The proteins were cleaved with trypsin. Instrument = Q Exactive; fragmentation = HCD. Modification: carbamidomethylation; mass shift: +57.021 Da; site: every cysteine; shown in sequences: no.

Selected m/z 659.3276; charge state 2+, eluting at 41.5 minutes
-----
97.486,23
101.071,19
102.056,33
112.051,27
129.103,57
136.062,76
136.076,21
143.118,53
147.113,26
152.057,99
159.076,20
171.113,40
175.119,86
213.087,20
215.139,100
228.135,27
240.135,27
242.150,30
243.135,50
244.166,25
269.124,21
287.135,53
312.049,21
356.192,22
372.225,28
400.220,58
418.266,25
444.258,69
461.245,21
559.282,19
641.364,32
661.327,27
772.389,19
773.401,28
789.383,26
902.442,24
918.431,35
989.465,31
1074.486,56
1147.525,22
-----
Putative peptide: AVSAAEQAESQAR [near certain]
Formula: C52H88N18O22; Error: +6.5 ppm; Explained intensity: 39%; Stretches of unproven order: A1-V2, S3-A4, A8-E9, S10-A12
Peak identities: 175.119 (y1) | 461.245 (y4) | 661.327 (y6) | 789.383 (y7) | 918.431 (y8) | 989.465 (y9) | 1147.525 (y11) | 171.113 (b2) | 400.220 (b5) | 240.135 (b3-H2O) | 143.118 (a2) | 372.225 (a5) | 269.124 (internal-SQA-H2O) | 287.135 (internal-SQA) | 101.071 (Q immonium) | 102.056 (E immonium)